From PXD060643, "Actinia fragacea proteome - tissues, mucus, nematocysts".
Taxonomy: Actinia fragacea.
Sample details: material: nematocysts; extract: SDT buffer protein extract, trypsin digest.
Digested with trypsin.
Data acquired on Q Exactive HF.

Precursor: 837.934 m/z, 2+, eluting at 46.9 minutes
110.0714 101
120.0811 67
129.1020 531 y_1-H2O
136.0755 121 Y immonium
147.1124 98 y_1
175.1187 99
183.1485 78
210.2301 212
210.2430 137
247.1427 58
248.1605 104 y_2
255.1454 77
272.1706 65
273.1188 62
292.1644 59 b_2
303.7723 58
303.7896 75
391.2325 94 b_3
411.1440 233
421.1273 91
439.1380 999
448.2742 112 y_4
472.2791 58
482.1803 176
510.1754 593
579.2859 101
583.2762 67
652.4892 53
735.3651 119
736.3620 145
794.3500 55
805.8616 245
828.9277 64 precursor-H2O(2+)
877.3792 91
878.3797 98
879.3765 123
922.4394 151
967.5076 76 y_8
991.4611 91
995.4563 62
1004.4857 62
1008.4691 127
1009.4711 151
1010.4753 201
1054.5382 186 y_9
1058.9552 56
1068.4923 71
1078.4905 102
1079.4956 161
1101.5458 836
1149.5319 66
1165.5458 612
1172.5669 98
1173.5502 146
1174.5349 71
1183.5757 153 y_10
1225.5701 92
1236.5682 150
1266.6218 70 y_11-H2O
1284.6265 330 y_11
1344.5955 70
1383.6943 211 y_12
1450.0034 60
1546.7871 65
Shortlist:
1. KYVTESDLYQSLTK - almost certain, 99%
Calculated monoisotopic mass: 1673.8512 Da
Share of listed intensity explained: 22%
Bonds covered: 8 of 13
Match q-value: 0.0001
Source protein: Spectrin alpha chain, non-erythrocytic 1-like (LOC116308157, A0A6P8J9G7)
Neutral mass: 1673.853 Da
Residues the ladder does not order: K1-Y2, D7-Q10, S11-L12